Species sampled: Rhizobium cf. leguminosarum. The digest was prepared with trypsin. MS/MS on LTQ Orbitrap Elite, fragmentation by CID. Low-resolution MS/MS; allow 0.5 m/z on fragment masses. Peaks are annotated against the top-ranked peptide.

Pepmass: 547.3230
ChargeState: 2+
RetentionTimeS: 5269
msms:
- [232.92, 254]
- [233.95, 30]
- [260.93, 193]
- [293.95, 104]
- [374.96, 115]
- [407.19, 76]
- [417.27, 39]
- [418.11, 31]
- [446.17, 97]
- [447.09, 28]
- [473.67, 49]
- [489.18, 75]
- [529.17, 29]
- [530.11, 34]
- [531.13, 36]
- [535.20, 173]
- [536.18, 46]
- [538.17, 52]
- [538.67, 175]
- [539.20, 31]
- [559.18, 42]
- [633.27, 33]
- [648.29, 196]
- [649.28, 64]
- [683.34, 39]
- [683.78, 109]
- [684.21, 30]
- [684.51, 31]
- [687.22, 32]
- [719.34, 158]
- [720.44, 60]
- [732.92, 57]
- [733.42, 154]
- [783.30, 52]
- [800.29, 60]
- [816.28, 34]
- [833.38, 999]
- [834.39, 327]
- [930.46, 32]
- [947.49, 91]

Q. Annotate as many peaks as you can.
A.
* 833.38 = y7
* 834.39 = y7 isotope
* 232.92 = a2
* 648.29 = y5
* 260.93 = b2
* 535.20 = y4
* 719.34 = y6
* 374.96 = b3
* 293.95 = y2
* 446.17 = b4
* 947.49 = b8
* 407.19 = y3
* 649.28 = y5 isotope
* 720.44 = y6 isotope
* 800.29 = b7
* 783.30 = b7-NH3
* 538.17 = parent-H2O++
* 473.67 = y8++
* 536.18 = y4 isotope
* 559.18 = b5
* 417.27 = y7++
* 816.28 = y7-NH3
* 687.22 = b6
* 930.46 = b8-NH3
* 447.09 = b4 isotope

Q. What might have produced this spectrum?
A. FLNALQIFK
Match probability: 99%